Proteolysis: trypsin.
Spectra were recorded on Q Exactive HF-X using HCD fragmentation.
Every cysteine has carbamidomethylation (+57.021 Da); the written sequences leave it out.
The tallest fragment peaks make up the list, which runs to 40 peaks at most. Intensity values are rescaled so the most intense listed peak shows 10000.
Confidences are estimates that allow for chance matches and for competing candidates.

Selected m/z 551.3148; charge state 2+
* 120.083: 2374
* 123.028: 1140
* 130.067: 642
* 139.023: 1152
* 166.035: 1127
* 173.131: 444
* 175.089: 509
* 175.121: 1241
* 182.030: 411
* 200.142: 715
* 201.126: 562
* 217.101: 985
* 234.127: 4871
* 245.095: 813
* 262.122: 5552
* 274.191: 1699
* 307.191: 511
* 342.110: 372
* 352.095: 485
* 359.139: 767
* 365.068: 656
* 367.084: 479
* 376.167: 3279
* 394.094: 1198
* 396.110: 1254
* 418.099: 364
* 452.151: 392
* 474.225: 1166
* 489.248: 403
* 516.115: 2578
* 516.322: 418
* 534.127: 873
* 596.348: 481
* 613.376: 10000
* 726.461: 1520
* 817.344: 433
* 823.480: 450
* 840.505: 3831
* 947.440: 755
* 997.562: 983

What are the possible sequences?
NFNIPLEVR
Confidence: 0.99

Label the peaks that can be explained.
120.083 = immonium F, 175.121 = y1, 234.127 = a2, 245.095 = b2-NH3, 262.122 = b2, 274.191 = y2, 307.191 = y5(2+), 359.139 = b3-NH3, 376.167 = b3, 489.248 = b4, 516.322 = y4, 596.348 = y5-NH3, 613.376 = y5, 726.461 = y6, 823.480 = y7-NH3, 840.505 = y7

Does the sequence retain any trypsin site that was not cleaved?
Missed cleavages: none.